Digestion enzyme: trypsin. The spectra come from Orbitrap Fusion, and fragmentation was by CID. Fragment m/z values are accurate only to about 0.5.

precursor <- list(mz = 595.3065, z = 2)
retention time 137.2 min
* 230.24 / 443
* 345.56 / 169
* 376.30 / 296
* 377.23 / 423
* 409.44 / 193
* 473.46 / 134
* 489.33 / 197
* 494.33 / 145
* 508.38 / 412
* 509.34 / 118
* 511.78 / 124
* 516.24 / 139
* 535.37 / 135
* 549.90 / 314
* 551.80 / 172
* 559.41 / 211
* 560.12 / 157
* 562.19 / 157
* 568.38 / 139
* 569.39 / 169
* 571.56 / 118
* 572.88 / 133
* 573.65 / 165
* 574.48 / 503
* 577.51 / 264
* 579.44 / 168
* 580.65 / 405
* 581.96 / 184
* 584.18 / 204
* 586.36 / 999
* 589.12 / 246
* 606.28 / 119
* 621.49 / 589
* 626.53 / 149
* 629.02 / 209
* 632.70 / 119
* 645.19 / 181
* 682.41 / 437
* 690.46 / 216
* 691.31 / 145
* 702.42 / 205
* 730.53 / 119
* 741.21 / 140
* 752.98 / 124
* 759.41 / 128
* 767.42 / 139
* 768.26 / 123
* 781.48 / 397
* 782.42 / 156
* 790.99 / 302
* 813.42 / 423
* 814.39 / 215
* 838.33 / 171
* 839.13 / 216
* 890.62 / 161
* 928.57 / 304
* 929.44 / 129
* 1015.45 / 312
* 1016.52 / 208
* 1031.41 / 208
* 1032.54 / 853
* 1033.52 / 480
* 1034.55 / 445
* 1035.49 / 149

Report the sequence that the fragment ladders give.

Precursor m/z 595.3065 at 2+ works out to 1188.598 Da neutral mass.

From a start of water plus a proton (19.018), the y ions read from the C-terminal end:
y(n) 569.39: +550.37 = residues left unassigned
y(n) 682.41: +113.02 = L/I
y(n) 813.42: +131.01 = M
From the final y ion to the full peptide (MH+): 376.19 = F with the terminal +229.16

From the N-terminus, the b series, with one proton (1.007) as its origin:
b1 377.23: +376.22 = F with the terminal +229.16
b2 508.38: +131.15 = M
b3 621.49: +113.11 = L/I
b4 781.48: +159.99 = C(+57.02)
b5 928.57: +147.09 = F
b6 1015.45: +86.88 = S
Gap from the last b ion to MH+ - H2O: 156.15 = R

The matching peptide is [TMT6plex]-FMLC[Carbamidomethyl]FSR; 1188.599 Da is its calculated mass. Caveat: nothing in these steps tells L from I.

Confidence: confident, 99%
Identified fragments:
y4 569.39
y5 682.41
y6 813.42
b1 377.23
b2 508.38
b3 621.49
b4 781.48
b5 928.57
b6 1015.45
precursor-18^2 586.36
b2 isotope 509.34
b4 isotope 782.42
y6 isotope 814.39
b5 isotope 929.44
b6 isotope 1016.52